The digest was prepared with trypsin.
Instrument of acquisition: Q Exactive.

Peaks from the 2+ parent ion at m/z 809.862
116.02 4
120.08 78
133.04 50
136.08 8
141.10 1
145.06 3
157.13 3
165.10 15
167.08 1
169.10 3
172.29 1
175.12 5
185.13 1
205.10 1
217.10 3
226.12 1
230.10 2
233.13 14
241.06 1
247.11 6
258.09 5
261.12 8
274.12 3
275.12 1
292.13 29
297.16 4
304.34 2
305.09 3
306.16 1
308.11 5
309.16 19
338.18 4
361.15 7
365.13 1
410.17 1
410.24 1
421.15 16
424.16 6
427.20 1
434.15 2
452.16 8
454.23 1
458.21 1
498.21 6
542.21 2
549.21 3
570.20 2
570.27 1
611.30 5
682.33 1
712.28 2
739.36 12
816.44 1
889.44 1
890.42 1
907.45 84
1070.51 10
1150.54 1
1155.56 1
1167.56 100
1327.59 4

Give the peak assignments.
175.12 is y1 +R; 338.18 is y2 +Y; 498.21 is y3 +C[+57.0215]; 611.30 is y4 +I; 682.33 is y5 +A; 739.36 is y6 +G; 907.45 is y8 +PA; 454.23 is y8++; 1070.51 is y9 +Y; 1167.56 is y10 +P; 1327.59 is y11 +C[+57.0215]; 145.06 is b2 +SG; 292.13 is b3 +F; 452.16 is b4 +C[+57.0215]; 549.21 is b5 +P; 712.28 is b6 +Y; 890.42 is y8-NH3; 1150.54 is y10-NH3; 274.12 is b3-H2O; 434.15 is b4-H2O; 424.16 is a4; 141.10 is internal-PA-CO; 157.13 is internal-AI-CO; 169.10 is internal-PA; 185.13 is internal-AI; 205.10 is internal-GF; 226.12 is internal-PAG; 230.10 is internal-C[+57.0215]P-CO; 233.13 is internal-PY-CO; 258.09 is internal-C[+57.0215]P; 261.12 is internal-PY; 297.16 is internal-PAGA; 308.11 is internal-FC[+57.0215]; 365.13 is internal-GFC[+57.0215]; 410.24 is internal-PAGAI; 421.15 is internal-C[+57.0215]PY; 570.27 is internal-PAGAIC[+57.0215]; 120.08 is immonium F; 133.04 is immonium C(cam); 136.08 is immonium Y

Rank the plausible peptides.
SGFC[+57.0215]PYPAGAIC[+57.0215]YR [very strong]

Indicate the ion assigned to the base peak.
m/z 1167.56 represents y10, namely the last 10 residues (PYPAGAICYR), charge 1+.

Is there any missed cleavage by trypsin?
None.

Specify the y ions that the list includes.
y1, y2, y3, y4, y5, y6, y8, y9, y10 and y11.